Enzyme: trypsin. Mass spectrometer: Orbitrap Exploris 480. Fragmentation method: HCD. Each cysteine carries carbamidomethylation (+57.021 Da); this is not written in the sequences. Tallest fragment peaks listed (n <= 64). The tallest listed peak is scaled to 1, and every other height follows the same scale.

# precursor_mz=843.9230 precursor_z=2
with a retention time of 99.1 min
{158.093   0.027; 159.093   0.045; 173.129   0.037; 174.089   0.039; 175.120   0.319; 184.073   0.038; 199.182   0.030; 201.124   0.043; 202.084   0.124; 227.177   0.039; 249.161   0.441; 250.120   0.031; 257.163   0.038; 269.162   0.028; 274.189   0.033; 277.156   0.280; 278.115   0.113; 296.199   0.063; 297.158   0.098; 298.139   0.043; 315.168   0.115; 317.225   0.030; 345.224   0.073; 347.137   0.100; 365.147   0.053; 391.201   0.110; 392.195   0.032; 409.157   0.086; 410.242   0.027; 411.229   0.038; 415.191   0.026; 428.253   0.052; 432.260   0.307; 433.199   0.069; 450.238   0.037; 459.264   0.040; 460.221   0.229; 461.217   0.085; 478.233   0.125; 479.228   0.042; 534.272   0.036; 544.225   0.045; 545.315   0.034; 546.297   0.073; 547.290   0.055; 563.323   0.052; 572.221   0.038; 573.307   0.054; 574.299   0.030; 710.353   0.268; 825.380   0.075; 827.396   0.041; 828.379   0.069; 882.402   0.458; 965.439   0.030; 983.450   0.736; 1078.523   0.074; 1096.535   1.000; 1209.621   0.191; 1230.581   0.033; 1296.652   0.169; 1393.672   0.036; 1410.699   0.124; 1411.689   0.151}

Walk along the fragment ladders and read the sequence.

Precursor m/z 843.9230, charge 2+, neutral mass 1685.831 Da.

Reading from the C-terminal end, the y series starts at water plus a proton (19.018):
y1 175.120: +156.102 = R
y2 274.189: +99.069 = V
y3 345.224: +71.035 = A
y4 432.260: +87.036 = S
y5 547.290: +115.030 = D
y6 710.353: +163.063 = Y
y7 825.380: +115.027 = D
y8 882.402: +57.022 = G
y9 983.450: +101.048 = T
y10 1096.535: +113.085 = L/I
y11 1209.621: +113.086 = L/I
y12 1296.652: +87.031 = S
y13 1410.699: +114.047 = N
Last y ion to whole peptide (MH+): 276.14 = a gap consistent with L/I + Y

Start at 1.007 (a proton) and follow the b series from the N-terminus:
b2 277.156: +276.149 = a gap consistent with L/I + Y
b3 391.201: +114.045 = N
b4 478.233: +87.032 = S

Putting the steps together: [276.149]NSLLTGDYDSAVR. This is not a full sequence. L = Leu or Ile.

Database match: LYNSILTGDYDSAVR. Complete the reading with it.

Gap 276.149 -> LY (276.147)
Calculated mass 1685.826 Da; observed 1685.831 Da.

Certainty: secure, 99%
Fragment annotation:
  158.093 y1-NH3
  173.129 internal-SI-CO
  174.089 internal-NS-CO
  175.120 y1
  184.073 internal-NS-H2O
  199.182 internal-IL-CO
  201.124 internal-SI
  202.084 internal-NS
  227.177 internal-IL
  249.161 a2
  250.120 internal-YN-CO
  257.163 y2-NH3
  274.189 y2
  277.156 b2
  278.115 internal-YN
  297.158 internal-NSI-H2O
  315.168 internal-NSI
  345.224 y3
  347.137 internal-YNS-H2O
  365.147 internal-YNS
  391.201 b3
  428.253 internal-NSIL
  432.260 y4
  450.238 a4
  460.221 b4-H2O
  478.233 b4
  547.290 y5
  573.307 b5-H2O
  710.353 y6
  825.380 y7
  882.402 y8
  965.439 y9-H2O
  983.450 y9
  1078.523 y10-H2O
  1096.535 y10
  1209.621 y11
  1296.652 y12
  1393.672 y13-NH3
  1410.699 y13